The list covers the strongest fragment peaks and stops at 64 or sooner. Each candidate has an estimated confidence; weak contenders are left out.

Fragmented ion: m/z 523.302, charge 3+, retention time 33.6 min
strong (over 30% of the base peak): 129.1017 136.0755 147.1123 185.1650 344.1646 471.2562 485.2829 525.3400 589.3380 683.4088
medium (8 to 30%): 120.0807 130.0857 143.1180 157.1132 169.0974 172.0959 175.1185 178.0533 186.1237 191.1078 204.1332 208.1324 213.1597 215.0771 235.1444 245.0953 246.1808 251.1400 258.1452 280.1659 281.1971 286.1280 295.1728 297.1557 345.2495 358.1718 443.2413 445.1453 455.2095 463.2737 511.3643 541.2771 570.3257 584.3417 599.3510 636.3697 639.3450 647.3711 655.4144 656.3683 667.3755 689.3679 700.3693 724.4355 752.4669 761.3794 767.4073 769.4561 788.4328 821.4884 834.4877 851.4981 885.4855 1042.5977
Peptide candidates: {"VLGKGDLPAQPM(ox)VVK": 0.99}
Modified residues: oxidation on M12
Cleavages seen: 9 of 14
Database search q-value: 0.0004
Fragment assignments:
* 589.3380 = y5+
* 525.3400 = y5-CH4SO+
* 683.4088 = b7+
* 129.1017 = y1-H2O+
* 185.1650 = a2+
* 147.1123 = y1+
* 344.1646 = internal-PM(ox)V
* 885.4855 = y8+
* 213.1597 = b2+
* 130.0857 = y1-NH3+
* 788.4328 = y7+
* 700.3693 = y6-NH3+
* 297.1557 = internal-PAQ
* 570.3257 = b6+
* 724.4355 = y7-CH4SO+
* 821.4884 = y8-CH4SO+
* 851.4981 = b9+
* 246.1808 = y2+
* 358.1718 = internal-GKGD
* 655.4144 = a7+
* 295.1728 = y5++
* 345.2495 = y3+

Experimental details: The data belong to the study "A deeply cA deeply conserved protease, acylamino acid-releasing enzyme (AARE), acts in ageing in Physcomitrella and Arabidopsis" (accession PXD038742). Recorded for this sample: organism: Physcomitrella patens. Protein cleavage by trypsin. Spectrometer: Q Exactive.